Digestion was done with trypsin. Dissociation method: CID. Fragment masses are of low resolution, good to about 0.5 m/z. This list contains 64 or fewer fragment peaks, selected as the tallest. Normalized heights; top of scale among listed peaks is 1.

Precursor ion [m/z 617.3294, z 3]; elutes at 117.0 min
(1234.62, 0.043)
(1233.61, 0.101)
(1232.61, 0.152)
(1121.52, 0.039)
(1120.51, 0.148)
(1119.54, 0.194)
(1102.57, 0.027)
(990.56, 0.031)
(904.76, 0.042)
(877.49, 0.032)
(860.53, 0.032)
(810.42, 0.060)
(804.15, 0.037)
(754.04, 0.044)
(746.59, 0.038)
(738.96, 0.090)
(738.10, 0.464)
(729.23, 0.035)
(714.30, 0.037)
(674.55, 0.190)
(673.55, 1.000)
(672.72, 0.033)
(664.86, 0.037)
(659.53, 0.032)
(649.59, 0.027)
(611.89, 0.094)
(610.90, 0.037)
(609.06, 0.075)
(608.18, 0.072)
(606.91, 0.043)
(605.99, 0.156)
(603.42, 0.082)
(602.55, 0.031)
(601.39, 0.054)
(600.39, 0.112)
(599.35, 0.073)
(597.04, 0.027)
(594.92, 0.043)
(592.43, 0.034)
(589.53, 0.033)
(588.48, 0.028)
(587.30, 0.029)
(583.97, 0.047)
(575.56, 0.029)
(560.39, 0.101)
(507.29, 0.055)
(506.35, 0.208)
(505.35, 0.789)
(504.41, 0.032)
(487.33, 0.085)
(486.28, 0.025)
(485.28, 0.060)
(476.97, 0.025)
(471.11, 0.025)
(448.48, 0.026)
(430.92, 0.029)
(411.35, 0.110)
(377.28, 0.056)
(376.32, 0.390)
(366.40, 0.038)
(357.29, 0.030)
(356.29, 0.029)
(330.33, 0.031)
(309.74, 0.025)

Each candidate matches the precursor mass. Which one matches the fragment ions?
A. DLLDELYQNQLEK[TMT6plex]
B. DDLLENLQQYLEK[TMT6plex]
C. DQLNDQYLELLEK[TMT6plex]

DQLNDQYLELLEK[TMT6plex], labeled C.

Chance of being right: 0.99
Peak identities: b11^2 673.55 | y2 505.35 | b12^2 738.10 | y1 376.32 | y2 iso1 506.35 | b9 1119.54 | b10 1232.61 | b9 iso1 1120.51 | y3-H2O 600.39 | b10 iso1 1233.61 | y6^2 or y2-H2O 487.33 | y1 iso1 377.28 | y11^2 804.15 | b6 714.30 | b7 877.49 | y5 860.53 | b8 990.56 | b3 357.29 | b4 471.11